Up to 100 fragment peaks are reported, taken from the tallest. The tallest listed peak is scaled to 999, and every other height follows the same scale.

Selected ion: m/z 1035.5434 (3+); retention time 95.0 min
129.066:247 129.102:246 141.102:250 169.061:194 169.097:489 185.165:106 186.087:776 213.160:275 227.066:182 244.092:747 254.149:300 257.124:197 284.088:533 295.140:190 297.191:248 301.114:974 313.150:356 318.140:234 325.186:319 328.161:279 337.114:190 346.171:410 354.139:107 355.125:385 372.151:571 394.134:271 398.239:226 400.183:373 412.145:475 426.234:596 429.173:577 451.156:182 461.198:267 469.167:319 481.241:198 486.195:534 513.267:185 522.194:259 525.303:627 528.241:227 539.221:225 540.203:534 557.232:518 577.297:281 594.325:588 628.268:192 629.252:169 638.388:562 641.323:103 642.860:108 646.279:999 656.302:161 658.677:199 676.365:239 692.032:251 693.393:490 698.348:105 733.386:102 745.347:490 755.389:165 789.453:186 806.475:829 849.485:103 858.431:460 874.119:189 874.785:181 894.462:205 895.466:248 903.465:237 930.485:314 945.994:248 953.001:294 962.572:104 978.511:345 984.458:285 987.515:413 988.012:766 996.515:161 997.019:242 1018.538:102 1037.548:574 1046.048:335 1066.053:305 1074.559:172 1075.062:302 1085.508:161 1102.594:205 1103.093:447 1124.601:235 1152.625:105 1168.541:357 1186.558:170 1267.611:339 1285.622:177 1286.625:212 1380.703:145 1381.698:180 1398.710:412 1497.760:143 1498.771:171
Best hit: GVPAPTNLVIPIHMYLNDTTVLVGQDQGAA [probable]
Mods: none
Calculated monoisotopic mass: 3103.6012 Da
Bond coverage: 10 of 29
Protein: Ubiquinol-cytochrome c reductase iron-sulfur subunit (THSYN_11680, A0A2K8U7G4)
Protein positions: 168-197
Observed mass: 3103.608 Da
Assignments:
ion	m/z
y4	346.17
y5	461.20
y7	646.28
y8	745.35
y9	858.43
b3	254.15
b4	325.19
b9	849.49
b10	962.57
b20 2+	1074.56
y4-H2O	328.16
y7-H2O	628.27
y7-NH3	629.25
b8-NH3	733.39
b20-NH3 2+	1066.05
a2	129.10
a4	297.19
b20 2+ iso1	1075.06

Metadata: Material from Candidatus Thiodictyon syntrophicum str. Cad16 was analysed. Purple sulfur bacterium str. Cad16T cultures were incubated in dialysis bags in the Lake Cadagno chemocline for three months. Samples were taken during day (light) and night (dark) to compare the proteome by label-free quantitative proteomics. Sample conditions: strain: Cad16T; genome: GCA_002813775.1; material: cells from in situ dialysis bag culture; medium: autotrophic Pfennig's medium II; setting: Lake Cadagno chemocline, in situ. Protein digestion was performed with trypsin. Mass spectrometer: Q Exactive. Fragmentation method: HCD.